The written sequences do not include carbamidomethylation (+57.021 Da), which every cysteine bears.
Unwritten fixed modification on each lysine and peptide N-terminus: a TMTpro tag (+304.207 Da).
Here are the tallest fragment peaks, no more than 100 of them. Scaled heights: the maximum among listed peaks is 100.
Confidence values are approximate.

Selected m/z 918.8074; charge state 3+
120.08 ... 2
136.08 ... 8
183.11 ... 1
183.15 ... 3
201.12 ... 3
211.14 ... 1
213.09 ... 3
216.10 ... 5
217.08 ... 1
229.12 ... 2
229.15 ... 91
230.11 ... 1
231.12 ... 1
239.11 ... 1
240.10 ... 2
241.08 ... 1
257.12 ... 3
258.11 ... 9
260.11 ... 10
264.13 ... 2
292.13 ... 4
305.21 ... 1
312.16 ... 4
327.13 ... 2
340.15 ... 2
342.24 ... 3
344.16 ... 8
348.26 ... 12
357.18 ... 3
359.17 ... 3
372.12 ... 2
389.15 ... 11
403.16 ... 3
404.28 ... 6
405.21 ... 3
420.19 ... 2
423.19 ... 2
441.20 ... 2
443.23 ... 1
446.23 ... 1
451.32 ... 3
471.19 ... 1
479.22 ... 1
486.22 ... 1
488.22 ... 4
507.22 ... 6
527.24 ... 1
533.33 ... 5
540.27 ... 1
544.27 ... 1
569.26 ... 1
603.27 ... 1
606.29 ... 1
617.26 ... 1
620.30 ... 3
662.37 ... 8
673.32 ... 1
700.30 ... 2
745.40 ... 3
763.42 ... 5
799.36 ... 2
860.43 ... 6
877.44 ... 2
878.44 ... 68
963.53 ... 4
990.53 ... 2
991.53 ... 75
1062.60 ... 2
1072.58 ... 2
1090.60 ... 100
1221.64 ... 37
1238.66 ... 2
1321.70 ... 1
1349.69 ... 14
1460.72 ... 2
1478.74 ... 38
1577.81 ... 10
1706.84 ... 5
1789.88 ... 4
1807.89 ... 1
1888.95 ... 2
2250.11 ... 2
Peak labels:
229.15	y2
342.24	y3
404.28	b1
533.33	b2
662.37	b3
763.42	b4
878.44	b5
991.53	b6
1090.60	b7
1221.64	b8
1349.69	b9
1478.74	b10
1577.81	b11
1706.84	b12
1807.89	b13
2250.11	b17
211.14	y2-H2O
745.40	b4-H2O
860.43	b5-H2O
1072.58	b7-H2O
1460.72	b10-H2O
1789.88	b13-H2O
1888.95	b14-H2O
963.53	a6
1062.60	a7
1321.70	a9
183.11	TV-H2O internal
201.12	TV internal
216.10	SQ internal
217.08	TD internal
229.12	DI internal
230.11	QE-CO internal
231.12	VM internal
240.10	QE-H2O internal
257.12	QQ internal
258.11	QE internal
260.11	MQ internal
264.13	QY-CO internal
292.13	QY internal
344.16	SQQ internal
357.18	QEV internal
359.17	VMQ internal
389.15	MQE internal
405.21	QYL internal
420.19	QQY internal
443.23	VSQQ internal
486.22	QEVE internal
488.22	VMQE internal
507.22	SQQY internal
136.08	Imm-Y
305.21	whole tag
Peptide call: VEETDIVMQEVETVSQQYLPL 99%
Mods: only the fixed ones | Molecular formula: C115[13C]7H197N25[15N]2O42S | Theoretical neutral mass: 2753.4006 Da | Error: -0.1 ppm | Explained intensity: 90% | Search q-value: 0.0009 | Precursor neutral mass: 2753.400 Da | Termini: one end was not made by the enzyme | Order not fixed by the main ion series: V14-Q17, P20-L21

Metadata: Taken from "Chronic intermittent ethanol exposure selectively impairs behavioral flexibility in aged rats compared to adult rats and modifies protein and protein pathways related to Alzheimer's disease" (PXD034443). Sample: Rattus norvegicus. Sample details: material: hippocampus; time: young adult (8 weeks old at start); tmt mix: ethanol gavage and water gavage rats; fraction: 15. Peptides were produced with trypsin as the protease. Note that the instrument was Q Exactive HF.